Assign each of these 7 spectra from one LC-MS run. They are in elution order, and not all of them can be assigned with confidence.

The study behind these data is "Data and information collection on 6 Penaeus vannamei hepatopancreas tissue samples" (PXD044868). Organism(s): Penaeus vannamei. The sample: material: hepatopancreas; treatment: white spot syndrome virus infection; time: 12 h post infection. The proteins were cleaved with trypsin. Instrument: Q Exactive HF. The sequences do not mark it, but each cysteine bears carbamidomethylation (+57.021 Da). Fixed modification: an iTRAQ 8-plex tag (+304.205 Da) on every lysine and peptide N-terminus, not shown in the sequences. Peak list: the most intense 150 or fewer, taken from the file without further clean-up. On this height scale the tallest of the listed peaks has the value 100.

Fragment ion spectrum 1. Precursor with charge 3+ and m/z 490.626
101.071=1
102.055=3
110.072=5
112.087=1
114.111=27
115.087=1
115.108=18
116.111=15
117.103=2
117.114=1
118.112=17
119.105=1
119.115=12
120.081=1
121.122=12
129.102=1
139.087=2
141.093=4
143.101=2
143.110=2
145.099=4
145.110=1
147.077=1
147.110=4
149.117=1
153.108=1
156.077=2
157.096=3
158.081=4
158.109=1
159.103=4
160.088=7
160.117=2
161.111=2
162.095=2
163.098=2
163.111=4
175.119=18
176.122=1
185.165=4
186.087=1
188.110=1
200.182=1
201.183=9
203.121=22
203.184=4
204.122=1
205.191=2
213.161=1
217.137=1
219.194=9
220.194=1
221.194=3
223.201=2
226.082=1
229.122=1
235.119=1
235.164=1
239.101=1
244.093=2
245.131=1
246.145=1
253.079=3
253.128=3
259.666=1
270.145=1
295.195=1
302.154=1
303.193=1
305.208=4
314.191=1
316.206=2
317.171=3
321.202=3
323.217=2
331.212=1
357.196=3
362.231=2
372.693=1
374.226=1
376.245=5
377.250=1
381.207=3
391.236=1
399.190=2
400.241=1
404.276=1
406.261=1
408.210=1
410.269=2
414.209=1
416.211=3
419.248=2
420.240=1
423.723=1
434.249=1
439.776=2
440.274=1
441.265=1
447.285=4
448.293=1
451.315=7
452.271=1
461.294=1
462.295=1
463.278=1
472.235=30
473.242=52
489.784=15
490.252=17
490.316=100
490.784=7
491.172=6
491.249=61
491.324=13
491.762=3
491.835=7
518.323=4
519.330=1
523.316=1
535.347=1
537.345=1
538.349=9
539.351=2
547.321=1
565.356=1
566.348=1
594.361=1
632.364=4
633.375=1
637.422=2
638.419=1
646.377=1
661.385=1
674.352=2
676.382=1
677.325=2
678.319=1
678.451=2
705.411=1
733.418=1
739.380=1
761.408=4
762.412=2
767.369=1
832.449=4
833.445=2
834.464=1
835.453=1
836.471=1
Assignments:
reporter	114.111
reporter	115.108
reporter	118.112
reporter	116.111
reporter	121.122
reporter	119.115
y2	538.349
y1	451.315
b1	376.245
b2	447.285
b3	518.323
b4	632.364
b5	761.408
b6	832.449
Imm-E	102.055
y3	637.422
y5++	419.248
b6 iso1	833.445
y2 iso1	539.351
reporter	117.103
b5 iso1	762.412
b2 iso1	448.293
reporter	119.105
reporter	117.114
b1 iso1	377.250
b3 iso1	519.330
Top candidate: AAANEAVSK picked at isotope +1
ID confidence: probable, 90%
Modifications: only the fixed ones | Calculated monoisotopic mass: 1467.8507 Da | Observed mass: 1468.856 Da (M+1 peak)

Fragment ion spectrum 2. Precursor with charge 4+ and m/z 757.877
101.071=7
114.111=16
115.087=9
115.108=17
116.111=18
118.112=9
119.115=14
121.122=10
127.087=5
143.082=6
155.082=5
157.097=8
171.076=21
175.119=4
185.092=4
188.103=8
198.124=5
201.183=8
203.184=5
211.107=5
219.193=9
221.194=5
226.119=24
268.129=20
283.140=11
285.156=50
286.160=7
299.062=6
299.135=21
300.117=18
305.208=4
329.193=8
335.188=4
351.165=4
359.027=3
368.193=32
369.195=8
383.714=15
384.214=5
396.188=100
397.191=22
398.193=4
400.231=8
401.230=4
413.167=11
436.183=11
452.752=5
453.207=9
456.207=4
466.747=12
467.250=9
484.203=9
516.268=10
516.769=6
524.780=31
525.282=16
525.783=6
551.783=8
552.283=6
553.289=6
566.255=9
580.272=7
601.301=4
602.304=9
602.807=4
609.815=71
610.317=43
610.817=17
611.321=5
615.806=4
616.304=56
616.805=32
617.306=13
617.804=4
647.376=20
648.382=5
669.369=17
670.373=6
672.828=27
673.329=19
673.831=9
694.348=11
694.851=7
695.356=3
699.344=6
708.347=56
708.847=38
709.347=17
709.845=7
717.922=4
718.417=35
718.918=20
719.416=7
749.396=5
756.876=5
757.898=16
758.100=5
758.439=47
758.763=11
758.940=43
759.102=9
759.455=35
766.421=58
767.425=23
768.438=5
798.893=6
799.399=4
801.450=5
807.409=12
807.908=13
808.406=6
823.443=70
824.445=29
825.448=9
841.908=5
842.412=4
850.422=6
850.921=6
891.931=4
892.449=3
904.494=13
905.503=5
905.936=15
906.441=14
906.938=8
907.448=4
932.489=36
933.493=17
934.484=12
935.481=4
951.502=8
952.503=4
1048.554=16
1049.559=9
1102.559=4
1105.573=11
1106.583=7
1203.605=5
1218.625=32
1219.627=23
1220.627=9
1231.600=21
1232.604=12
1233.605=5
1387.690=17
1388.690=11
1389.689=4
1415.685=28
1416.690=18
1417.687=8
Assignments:
int PP[+15.9949]GQ	396.188
y13++	609.815
y9	823.443
y8	766.421
b11++	708.347
b9++	616.304
int GVAG	285.156
y13++ iso1	610.317
b11++ iso1	708.847
b6	932.489
y13	1218.625
b9++ iso1	616.805
y11++	524.780
y9 iso1	824.445
b11	1415.685
b10++	672.828
int PQ	226.119
y8 iso1	767.425
y13 iso1	1219.627
int PP[+15.9949]GQ iso1	397.191
int P[+15.9949]G	171.076
int P[+15.9949]GQ	299.135
b9	1231.600
int PP[+15.9949]G	268.129
b3	647.376
b10++ iso1	673.329
reporter	116.111
int P[+15.9949]GE	300.117
b11 iso1	1416.690
b6 iso1	933.493
y13++ iso2	610.817
y7	669.369
b11++ iso2	709.347
reporter	115.108
a11	1387.690
y11	1048.554
reporter	114.111
y11++ iso1	525.282
b15++	905.936
y8++	383.714
reporter	119.115
b15++ iso1	906.441
b9++ iso2	617.306
a6	904.494
y17++ iso1	807.908
y17++	807.409
b6++	466.747
b9 iso1	1232.604
y10-NH3	934.484
int P[+15.9949]GEP[+15.9949]	413.167
y12	1105.573
a11 iso1	1388.690
int GPQ	283.140
y11-NH3++	516.268
reporter	121.122
b6++ iso1	467.250
y11 iso1	1049.559
reporter	118.112
b10++ iso2	673.831
int P[+15.9949]GPQG	453.207
int PP[+15.9949]GQP[+15.9949]G	566.255
y9 iso2	825.448
y13 iso2	1220.627
int P[+15.9949]GEP[+15.9949]A	484.203
b8++	551.783
y3	329.193
int GV	157.097
y10	951.502
b15++ iso2	906.938
y4	400.231
b11 iso2	1417.687
int GVAG iso1	286.160
int P[+15.9949]APP[+15.9949]GQ	580.272
Imm-Q	101.071
y12 iso1	1106.583
b11++ iso3	709.845
b8++ iso1	552.283
y17++ iso2	808.406
y7 iso1	670.373
b11-H2O++	699.344
y11++ iso2	525.783
y17-NH3++	798.893
y11-NH3++ iso1	516.769
int P[+15.9949]G-CO	143.082
b5	801.450
int PP[+15.9949]	211.107
a9	1203.605
a6 iso1	905.503
b14++	841.908
y8-NH3	749.396
y8++ iso1	384.214
int PG	155.082
int PG-CO	127.087
y13++ iso3	611.321
b3 iso1	648.382
b9 iso2	1233.605
int PQ-CO	198.124
y17-NH3++ iso1	799.399
b9++ iso3	617.804
y1	175.119
int P[+15.9949]A	185.092
a11 iso2	1389.689
y10-NH3 iso1	935.481
int PP[+15.9949]GQ iso2	398.193
y7++	335.188
y10 iso1	952.503
b14++ iso1	842.412
y13-NH3++	601.301
b8	1102.559
Top candidate: RGEPGMP[+15.9949]GEP[+15.9949]APP[+15.9949]GQP[+15.9949]GPQGPP[+15.9949]GVAGPR
ID confidence: likely, 70%
Observed mass: 3027.479 Da

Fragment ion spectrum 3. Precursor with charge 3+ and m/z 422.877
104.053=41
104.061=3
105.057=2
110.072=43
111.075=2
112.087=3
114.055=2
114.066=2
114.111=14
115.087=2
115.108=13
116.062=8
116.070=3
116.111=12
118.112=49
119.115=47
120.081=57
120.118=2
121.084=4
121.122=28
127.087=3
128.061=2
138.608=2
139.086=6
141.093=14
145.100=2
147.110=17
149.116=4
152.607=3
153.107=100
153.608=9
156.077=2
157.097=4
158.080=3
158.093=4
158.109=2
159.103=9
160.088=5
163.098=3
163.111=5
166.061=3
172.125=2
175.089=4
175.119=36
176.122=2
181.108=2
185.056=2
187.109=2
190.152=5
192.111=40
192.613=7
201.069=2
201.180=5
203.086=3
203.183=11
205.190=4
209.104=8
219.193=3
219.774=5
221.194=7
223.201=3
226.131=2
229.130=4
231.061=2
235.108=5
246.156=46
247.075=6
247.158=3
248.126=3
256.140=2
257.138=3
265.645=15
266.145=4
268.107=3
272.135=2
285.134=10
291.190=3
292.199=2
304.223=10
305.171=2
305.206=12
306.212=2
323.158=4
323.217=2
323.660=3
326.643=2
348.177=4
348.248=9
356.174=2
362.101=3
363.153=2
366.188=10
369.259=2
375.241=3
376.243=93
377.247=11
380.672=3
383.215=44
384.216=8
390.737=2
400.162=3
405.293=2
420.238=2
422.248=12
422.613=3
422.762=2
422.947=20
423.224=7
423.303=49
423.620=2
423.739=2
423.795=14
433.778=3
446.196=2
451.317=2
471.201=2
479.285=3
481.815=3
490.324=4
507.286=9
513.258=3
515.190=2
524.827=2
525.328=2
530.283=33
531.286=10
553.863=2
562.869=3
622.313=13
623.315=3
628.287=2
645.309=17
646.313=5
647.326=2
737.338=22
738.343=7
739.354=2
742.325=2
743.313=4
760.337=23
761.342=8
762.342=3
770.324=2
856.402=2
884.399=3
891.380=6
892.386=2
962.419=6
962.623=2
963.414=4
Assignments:
reporter	118.112
reporter	119.115
y2	246.156
y3	383.215
Imm-H	110.072
Imm-M	104.053
y3++	192.111
y1	175.119
y4	530.283
reporter	121.122
y6	760.337
b4	737.338
y5	645.309
y4++	265.645
reporter	114.111
reporter	115.108
b3	622.313
reporter	116.111
y3-NH3	366.188
int FH	285.134
y4 iso1	531.286
b2	507.286
y3 iso1	384.216
y6 iso1	761.342
int HA	209.104
b4 iso1	738.343
y3++ iso1	192.613
y7	891.380
int MD	247.075
y5 iso1	646.313
y2-NH3	229.130
y4++ iso1	266.145
y1-NH3	158.093
y5++	323.158
y6-NH3	743.313
Imm-R-NH3	112.087
int DFH	400.162
y6++	380.672
int MDD	362.101
int FH-CO	257.138
y5++ iso1	323.660
y4-NH3	513.258
b3 iso1	623.315
y6 iso2	762.342
y2 iso1	247.158
y6-H2O	742.325
y5-NH3	628.287
int DDFH	515.190
Imm-H iso1	111.075
int DD	231.061
int FHA	356.174
y7 iso1	892.386
Imm-M iso1	105.057
reporter	120.118
int DFHA	471.201
int HA-CO	181.108
y7++	446.196
y1 iso1	176.122
Top candidate: AMDDFHAR
ID confidence: confident, 99%
Modifications: only the fixed ones | Calculated monoisotopic mass: 1265.6130 Da | Observed mass: 1265.609 Da

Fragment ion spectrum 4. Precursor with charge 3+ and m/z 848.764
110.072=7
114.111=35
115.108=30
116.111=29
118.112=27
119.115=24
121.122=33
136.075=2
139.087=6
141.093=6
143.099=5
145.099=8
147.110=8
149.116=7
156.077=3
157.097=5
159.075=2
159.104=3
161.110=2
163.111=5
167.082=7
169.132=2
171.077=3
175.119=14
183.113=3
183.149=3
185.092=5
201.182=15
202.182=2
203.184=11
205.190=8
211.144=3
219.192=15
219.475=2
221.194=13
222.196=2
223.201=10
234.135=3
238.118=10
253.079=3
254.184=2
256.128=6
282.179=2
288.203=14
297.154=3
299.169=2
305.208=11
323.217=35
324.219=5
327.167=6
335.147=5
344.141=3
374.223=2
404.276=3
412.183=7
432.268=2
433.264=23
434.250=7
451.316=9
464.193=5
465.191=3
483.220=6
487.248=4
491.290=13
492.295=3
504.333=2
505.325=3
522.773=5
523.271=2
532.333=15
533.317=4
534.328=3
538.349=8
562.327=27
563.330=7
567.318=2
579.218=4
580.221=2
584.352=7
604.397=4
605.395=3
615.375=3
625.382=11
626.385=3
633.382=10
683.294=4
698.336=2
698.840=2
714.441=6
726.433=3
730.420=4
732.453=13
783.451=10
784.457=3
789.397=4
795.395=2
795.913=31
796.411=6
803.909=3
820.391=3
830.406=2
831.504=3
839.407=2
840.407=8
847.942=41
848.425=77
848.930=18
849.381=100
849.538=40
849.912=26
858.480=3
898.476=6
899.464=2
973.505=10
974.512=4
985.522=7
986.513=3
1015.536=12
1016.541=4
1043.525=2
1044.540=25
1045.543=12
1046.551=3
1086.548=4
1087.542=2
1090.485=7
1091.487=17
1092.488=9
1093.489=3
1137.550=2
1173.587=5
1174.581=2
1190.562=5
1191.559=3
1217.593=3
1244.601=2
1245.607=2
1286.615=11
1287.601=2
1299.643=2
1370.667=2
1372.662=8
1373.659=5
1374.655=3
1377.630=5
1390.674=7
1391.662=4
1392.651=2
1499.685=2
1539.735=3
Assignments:
reporter	114.111
reporter	121.122
reporter	115.108
reporter	116.111
b2	562.327
reporter	118.112
b7	1044.540
reporter	119.115
b1	491.290
b7 iso1	1045.543
y3	625.382
b6	973.505
int APS-H2O	238.118
y5	783.451
y1	451.316
y2	538.349
b2 iso1	563.330
y7	985.522
int PAQD	412.183
int PAQDA	483.220
y6	898.476
int APSA	327.167
int APS	256.128
y9	1173.587
b6 iso1	974.512
b4	730.420
y8	1086.548
a7	1016.541
b1 iso1	492.295
b5	858.480
b7 iso2	1046.551
y5 iso1	784.457
y3 iso1	626.385
y4	726.433
a2	534.328
int PAQ	297.154
y9 iso1	1174.581
y8 iso1	1087.542
Top candidate: WAPAQDAPSAASTSDGTSSK picked at isotope +1
ID confidence: confident, 99%
Modifications: only the fixed ones | Calculated monoisotopic mass: 2542.2761 Da | Observed mass: 2543.270 Da (M+1 peak)

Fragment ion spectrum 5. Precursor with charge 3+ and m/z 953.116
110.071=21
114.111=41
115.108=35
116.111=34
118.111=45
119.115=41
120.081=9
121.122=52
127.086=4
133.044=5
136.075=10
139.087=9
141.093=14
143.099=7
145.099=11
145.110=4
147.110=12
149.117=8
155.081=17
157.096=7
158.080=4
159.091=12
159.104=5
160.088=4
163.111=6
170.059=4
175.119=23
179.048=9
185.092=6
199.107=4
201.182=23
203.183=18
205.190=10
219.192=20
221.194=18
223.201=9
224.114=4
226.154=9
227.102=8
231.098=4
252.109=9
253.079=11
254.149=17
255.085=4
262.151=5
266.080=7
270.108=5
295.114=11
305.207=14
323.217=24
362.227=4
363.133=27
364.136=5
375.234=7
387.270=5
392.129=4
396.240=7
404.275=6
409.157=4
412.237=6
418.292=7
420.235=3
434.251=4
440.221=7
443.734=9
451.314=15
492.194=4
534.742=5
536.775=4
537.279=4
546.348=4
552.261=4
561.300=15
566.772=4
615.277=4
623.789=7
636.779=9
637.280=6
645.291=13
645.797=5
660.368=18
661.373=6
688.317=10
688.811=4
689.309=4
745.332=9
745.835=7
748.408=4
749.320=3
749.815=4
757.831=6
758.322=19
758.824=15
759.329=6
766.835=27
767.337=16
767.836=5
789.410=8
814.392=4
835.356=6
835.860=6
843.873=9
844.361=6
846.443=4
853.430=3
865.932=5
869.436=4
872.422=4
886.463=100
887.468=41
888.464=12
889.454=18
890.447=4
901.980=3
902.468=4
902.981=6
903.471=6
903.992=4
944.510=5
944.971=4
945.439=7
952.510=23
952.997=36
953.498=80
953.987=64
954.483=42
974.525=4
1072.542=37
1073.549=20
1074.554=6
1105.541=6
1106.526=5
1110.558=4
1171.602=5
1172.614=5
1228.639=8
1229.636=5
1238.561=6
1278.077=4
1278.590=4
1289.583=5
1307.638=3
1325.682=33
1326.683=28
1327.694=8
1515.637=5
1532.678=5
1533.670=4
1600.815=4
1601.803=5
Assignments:
y8	886.463
reporter	121.122
reporter	118.111
reporter	119.115
y8 iso1	887.468
reporter	114.111
y9	1072.542
reporter	115.108
reporter	116.111
y12	1325.682
y12 iso1	1326.683
int NTM[+15.9949]	363.133
y1	175.119
y9 iso1	1073.549
y6	660.368
int PGV	254.149
y5	561.300
Imm-W	159.091
y8 iso2	888.464
Imm-Y	136.075
y8++	443.734
y12 iso2	1327.694
y11	1228.639
y7	789.410
y3	375.234
y9 iso2	1074.554
y6 iso1	661.373
int NTM[+15.9949] iso1	364.136
int DPG	270.108
y11 iso1	1229.636
y10	1171.602
y10 iso1	1172.614
y2	262.151
y8-NH3	869.436
y9++	536.775
int PGVWP	537.279
b1	420.235
Top candidate: N[+0.9840]YNTM[+15.9949]GTADQDPGVWPEVGEISR
ID confidence: possible, 60%
Alternative assignments: NYN[+0.9840]TM[+15.9949]GTADQDPGVWPEVGEISR, possible, 40%
The doubt is over which residue is modified.
Observed mass: 2856.326 Da

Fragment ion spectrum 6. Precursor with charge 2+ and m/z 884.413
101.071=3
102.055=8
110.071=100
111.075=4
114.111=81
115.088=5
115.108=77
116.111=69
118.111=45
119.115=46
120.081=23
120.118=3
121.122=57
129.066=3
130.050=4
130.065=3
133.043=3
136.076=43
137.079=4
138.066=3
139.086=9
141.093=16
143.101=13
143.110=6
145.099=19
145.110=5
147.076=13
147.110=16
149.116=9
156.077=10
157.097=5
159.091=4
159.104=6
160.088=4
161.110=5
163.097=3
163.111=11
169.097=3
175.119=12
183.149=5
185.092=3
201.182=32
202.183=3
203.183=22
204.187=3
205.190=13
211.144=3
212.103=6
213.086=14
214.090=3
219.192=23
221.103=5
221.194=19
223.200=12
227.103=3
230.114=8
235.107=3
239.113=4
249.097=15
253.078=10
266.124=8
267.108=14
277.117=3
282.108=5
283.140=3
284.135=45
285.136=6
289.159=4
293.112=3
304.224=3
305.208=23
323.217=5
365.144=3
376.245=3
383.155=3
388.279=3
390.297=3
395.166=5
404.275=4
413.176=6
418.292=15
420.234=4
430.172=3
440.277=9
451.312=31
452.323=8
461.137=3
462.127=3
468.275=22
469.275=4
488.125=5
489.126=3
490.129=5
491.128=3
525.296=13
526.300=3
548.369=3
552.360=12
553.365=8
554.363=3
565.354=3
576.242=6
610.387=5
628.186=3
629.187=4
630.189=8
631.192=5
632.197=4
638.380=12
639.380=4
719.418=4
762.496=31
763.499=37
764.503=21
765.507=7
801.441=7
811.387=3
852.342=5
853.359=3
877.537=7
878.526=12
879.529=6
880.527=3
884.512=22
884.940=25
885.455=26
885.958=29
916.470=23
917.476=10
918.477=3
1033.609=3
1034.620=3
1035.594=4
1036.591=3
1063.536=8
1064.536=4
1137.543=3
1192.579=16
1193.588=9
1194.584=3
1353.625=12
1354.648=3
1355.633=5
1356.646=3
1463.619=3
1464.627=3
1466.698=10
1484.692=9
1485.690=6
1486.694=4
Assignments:
Imm-H	110.071
reporter	114.111
reporter	115.108
reporter	116.111
reporter	121.122
reporter	119.115
y2	284.135
reporter	118.111
Imm-Y	136.076
b5	916.470
b1	468.275
b7	1192.579
y2-NH3	267.108
b2	525.296
y1	147.076
b3	638.380
b5 iso1	917.476
b7 iso1	1193.588
a1	440.277
b9	1484.692
b6	1063.536
Imm-E	102.055
y2-H2O	266.124
b4	801.441
y2 iso1	285.136
y3	413.176
y4	576.242
b9 iso1	1485.690
y3-H2O	395.166
b8	1355.633
a3	610.387
y6	852.342
b3 iso1	639.380
y1-NH3	130.050
b9 iso2	1486.694
Imm-Y iso1	137.079
b1 iso1	469.275
Imm-H iso1	111.075
b6 iso1	1064.536
int YEH	430.172
Imm-Q	101.071
b8 iso1	1356.646
b5 iso2	918.477
reporter	120.118
b7 iso2	1194.584
b2 iso1	526.300
y1-H2O	129.066
Top candidate: YGLYDFEYEHQ
ID confidence: confident, 99%
Modifications: only the fixed ones | Calculated monoisotopic mass: 1766.8095 Da | Observed mass: 1766.811 Da

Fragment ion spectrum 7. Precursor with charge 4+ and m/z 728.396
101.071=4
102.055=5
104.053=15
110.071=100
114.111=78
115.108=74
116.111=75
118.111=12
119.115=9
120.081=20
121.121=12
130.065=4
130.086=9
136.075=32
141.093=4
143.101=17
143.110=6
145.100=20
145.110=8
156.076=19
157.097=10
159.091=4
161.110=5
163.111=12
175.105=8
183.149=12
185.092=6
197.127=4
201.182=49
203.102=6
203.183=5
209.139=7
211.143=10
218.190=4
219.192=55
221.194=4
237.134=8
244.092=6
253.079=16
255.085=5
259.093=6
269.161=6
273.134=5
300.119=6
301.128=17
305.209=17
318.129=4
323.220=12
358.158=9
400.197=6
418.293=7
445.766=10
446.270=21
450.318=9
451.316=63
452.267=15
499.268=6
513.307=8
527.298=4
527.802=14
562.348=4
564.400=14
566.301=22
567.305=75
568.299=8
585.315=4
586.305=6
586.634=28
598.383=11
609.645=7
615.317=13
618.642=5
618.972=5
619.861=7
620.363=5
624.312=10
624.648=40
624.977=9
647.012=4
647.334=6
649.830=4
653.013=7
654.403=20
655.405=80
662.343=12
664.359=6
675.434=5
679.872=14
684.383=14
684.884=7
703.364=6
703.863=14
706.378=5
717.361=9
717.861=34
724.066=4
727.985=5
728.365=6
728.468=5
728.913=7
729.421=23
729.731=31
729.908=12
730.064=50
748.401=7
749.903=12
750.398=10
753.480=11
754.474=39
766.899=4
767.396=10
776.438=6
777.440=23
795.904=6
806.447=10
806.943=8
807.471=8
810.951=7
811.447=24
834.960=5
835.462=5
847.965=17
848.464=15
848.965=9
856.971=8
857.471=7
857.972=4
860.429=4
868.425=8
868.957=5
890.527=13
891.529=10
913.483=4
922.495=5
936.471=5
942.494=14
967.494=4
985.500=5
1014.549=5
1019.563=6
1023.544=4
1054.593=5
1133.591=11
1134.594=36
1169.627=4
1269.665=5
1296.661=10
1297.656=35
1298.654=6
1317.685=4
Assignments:
reporter	114.111
reporter	116.111
reporter	115.108
y1	451.316
cleaved tag	305.209
b10-H2O++	847.965
b10-H2O++ iso1	848.464
Imm-M	104.053
b7++	684.383
y2	564.400
reporter	121.121
b8++	749.903
reporter	118.111
b9++	806.447
b8++ iso1	750.398
reporter	119.115
b10-H2O++ iso2	848.965
b9++ iso1	806.943
b10++	856.971
b7++ iso1	684.884
b6++	619.861
b10++ iso1	857.471
y9++	706.378
b11++	922.495
b6++ iso1	620.363
Imm-E	102.055
y3-NH3	675.434
Imm-Q	101.071
b5++	562.348
b10++ iso2	857.972
b11-H2O++	913.483
Top candidate: SLADKDEMLTMMQDQLK picked at isotope +1
ID confidence: probable, 90%
Modifications: only the fixed ones | Calculated monoisotopic mass: 2908.5476 Da | Observed mass: 2909.555 Da (M+1 peak)